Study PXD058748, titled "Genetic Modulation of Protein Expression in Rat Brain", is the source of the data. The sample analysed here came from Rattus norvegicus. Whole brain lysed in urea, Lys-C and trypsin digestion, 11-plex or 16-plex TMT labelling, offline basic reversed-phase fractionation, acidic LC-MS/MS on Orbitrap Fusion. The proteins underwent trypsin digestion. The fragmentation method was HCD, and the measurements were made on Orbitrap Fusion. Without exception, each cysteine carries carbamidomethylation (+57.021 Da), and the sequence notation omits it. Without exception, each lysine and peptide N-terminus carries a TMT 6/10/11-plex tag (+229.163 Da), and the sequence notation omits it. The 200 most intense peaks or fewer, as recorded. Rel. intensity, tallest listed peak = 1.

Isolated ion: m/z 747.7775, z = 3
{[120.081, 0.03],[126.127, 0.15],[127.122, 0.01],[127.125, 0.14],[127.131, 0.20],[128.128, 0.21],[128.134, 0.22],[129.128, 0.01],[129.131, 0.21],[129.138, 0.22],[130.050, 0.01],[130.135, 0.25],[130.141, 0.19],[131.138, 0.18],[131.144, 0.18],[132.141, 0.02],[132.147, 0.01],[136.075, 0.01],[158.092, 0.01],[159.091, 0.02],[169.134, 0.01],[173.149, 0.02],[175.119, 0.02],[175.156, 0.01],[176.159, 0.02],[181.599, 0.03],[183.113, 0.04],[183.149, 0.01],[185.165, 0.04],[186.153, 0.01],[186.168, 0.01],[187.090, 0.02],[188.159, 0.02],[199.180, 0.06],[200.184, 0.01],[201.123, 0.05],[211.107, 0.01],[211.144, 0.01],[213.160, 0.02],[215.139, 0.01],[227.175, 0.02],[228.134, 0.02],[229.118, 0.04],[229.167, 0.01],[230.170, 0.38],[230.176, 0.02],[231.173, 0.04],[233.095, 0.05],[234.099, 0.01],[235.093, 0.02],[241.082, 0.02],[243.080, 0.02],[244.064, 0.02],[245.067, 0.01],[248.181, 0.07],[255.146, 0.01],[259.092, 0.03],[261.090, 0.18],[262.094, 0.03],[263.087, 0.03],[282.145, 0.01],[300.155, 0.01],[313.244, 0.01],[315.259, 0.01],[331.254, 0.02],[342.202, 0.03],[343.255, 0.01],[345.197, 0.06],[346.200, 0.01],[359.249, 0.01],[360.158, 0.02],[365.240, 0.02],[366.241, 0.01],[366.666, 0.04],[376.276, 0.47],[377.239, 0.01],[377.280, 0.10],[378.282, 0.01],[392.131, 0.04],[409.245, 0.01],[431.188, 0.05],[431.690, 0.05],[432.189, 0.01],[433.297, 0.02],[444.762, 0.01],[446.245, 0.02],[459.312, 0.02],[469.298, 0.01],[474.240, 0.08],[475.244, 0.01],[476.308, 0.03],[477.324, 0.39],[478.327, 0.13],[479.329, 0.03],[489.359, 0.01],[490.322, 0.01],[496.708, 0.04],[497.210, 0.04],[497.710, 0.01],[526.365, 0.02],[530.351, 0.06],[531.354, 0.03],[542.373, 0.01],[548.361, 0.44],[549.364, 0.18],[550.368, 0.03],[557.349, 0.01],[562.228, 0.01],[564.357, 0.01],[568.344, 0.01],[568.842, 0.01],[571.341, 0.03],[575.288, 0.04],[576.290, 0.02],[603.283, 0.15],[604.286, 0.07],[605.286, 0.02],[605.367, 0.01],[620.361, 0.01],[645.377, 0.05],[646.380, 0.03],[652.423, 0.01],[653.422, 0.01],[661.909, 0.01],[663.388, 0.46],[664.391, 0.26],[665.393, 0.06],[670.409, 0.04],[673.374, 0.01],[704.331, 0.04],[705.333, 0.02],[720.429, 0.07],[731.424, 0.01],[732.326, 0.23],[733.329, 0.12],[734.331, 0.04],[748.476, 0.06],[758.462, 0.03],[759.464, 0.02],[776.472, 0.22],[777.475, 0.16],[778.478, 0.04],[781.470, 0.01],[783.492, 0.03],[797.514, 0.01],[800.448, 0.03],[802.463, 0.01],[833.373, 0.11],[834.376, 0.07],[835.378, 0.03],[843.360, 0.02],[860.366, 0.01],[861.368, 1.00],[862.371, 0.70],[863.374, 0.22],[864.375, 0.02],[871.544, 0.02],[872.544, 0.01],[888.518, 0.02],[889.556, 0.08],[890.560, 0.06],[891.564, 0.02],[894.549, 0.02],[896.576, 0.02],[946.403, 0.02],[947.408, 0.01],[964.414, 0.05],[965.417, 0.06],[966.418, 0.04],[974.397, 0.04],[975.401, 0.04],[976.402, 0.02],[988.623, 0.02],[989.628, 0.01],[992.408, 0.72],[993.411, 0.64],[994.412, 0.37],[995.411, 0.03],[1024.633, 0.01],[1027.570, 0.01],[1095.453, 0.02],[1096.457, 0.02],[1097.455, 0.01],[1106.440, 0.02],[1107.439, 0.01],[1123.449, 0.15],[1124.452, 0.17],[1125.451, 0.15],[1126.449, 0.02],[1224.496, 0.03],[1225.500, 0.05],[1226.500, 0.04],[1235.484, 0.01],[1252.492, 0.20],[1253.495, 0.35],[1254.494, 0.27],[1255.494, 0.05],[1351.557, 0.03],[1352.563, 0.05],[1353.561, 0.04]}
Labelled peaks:
  376.276 y1
  489.359 y2
  652.423 y3
  781.470 y4
  894.549 y5
  673.374 y8++
  571.341 b4
  670.409 b5
  783.492 b6
  896.576 b7
  1024.633 b8
  359.249 y1-NH3
  136.075 imm(Y)
  159.091 imm(W)
  230.170 cleaved tag
  126.127 reporter ion
  127.122 reporter ion
  127.125 reporter ion
  127.131 reporter ion
  128.128 reporter ion
  128.134 reporter ion
  129.128 reporter ion
  129.131 reporter ion
  129.138 reporter ion
  130.135 reporter ion
  130.141 reporter ion
  131.138 reporter ion
  131.144 reporter ion
  132.141 reporter ion isotope
  132.147 reporter ion isotope
  231.173 cleaved tag isotope
  377.280 y1 isotope
  378.282 y1 2nd isotope
First choice: GGVQVLLQHWIEYIK
Conf.: very likely
Intensity explained: 23%
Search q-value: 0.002
Protein's organism: Rattus norvegicus
Precursor neutral mass: 2240.311 Da
Order not shown by the fragments: G1-Q4, H9-W10